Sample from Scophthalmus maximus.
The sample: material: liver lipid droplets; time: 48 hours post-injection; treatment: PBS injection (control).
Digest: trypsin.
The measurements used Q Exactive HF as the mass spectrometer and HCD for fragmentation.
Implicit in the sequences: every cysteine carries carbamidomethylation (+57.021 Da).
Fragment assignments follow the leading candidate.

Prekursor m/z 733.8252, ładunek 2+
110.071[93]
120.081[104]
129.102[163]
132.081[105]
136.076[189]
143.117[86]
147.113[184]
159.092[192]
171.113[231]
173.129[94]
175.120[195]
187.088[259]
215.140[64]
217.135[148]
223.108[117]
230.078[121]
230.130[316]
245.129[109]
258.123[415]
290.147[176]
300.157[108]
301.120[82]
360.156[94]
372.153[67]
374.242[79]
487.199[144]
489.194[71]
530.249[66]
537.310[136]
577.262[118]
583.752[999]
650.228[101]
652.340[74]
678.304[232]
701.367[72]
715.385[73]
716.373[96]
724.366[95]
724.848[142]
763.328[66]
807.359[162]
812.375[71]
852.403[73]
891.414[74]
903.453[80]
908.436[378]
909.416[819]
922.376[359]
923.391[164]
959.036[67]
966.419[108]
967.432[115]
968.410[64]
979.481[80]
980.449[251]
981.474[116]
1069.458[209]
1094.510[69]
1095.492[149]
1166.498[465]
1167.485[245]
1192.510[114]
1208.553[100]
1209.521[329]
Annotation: y(1) +K (147.113) | y(3) +NL (374.242) | y(4) +Y (537.310) | y(5) +N(deam) (652.340) | y(6) +C (812.375) | y(7) +P (909.416) | y(8) +A (980.449) | y(9) +D (1095.492) | y(10) +N (1209.521) | b(2) +AW (258.123) | b(4) +ND (487.199) | y(1)-H2O (129.102) | y(10)-NH3 (1192.510) | a(2) (230.130) | internal PCN(deam)YN (650.228) | imm Y (136.076) | imm W (159.092)
Peptide call: AWNDAPCN(deam)YNLK (99%)
Formula: C64H91N17O21S
Calculated monoisotopic mass: 1465.6296 Da
Error: +4.2 ppm
Share of listed intensity explained: 34%
Cleavages seen: 9 of 11
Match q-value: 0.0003
Measured neutral mass: 1465.636 Da